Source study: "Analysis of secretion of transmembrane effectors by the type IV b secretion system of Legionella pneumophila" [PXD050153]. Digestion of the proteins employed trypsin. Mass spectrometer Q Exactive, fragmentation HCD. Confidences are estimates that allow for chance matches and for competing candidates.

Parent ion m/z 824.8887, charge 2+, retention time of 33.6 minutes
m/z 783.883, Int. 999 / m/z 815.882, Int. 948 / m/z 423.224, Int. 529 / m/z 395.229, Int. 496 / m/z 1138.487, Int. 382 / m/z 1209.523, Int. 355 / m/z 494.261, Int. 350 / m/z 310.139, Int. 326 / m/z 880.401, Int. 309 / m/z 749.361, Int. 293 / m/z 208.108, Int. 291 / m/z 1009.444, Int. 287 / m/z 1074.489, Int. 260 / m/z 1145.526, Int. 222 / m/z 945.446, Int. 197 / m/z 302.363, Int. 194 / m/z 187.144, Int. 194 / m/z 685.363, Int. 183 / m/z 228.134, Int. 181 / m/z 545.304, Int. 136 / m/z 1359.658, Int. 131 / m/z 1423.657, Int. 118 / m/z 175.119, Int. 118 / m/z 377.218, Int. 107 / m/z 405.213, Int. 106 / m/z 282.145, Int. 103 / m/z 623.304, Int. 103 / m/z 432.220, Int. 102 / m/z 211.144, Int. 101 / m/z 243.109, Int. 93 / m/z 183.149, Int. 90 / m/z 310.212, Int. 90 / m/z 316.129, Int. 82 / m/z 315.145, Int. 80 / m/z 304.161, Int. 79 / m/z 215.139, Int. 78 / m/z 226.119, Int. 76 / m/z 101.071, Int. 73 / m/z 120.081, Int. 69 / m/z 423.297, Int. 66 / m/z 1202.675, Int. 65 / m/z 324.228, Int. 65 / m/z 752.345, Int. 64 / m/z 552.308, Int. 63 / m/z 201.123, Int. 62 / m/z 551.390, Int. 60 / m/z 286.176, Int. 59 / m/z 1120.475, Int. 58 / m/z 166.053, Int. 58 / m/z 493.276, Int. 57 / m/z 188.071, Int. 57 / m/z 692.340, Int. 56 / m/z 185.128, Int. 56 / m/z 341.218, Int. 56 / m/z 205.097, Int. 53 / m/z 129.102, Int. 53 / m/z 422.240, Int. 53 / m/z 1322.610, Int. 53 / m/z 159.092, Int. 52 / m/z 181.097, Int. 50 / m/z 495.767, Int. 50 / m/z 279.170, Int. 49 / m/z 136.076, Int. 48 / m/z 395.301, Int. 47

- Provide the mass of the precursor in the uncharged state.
  Multiplying (m/z − 1.00728) by 2 gives a neutral mass of 1647.763 Da.

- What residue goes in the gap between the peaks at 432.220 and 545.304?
  They sit 113.084 apart, and that matches leucine or isoleucine (L/I) (residue mass 113.084).

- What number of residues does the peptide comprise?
  Its length is 14 residues.

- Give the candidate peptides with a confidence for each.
  QPTLAEEMGM[Oxidation]LQER, confident

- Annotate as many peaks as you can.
  m/z 101.071: a1
m/z 175.119: y1
m/z 185.128: internal LA
m/z 187.144: internal TL-CO
m/z 208.108: b2-H2O
m/z 215.139: internal TL
m/z 226.119: b2
m/z 286.176: internal TLA
m/z 304.161: y2
m/z 310.139: b3-NH3
m/z 422.240: b4-H2O
m/z 423.224: b4-NH3
m/z 432.220: y3
m/z 493.276: b5-H2O
m/z 494.261: b5-NH3
m/z 545.304: y4
m/z 623.304: b6-NH3
m/z 685.363: y6-CH4SO
m/z 692.340: y5
m/z 749.361: y6
m/z 752.345: b7-NH3
m/z 815.882: precursor-H2O^2
m/z 880.401: y7
m/z 945.446: y8-CH4SO
m/z 1009.444: y8
m/z 1074.489: y9-CH4SO
m/z 1120.475: y9-H2O
m/z 1138.487: y9
m/z 1145.526: y10-CH4SO
m/z 1209.523: y10
m/z 1322.610: y11
m/z 1359.658: y12-CH4SO
m/z 1423.657: y12

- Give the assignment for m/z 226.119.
  m/z 226.119 is labelled b2, which refers to the first 2 residues (QP), charge 1+.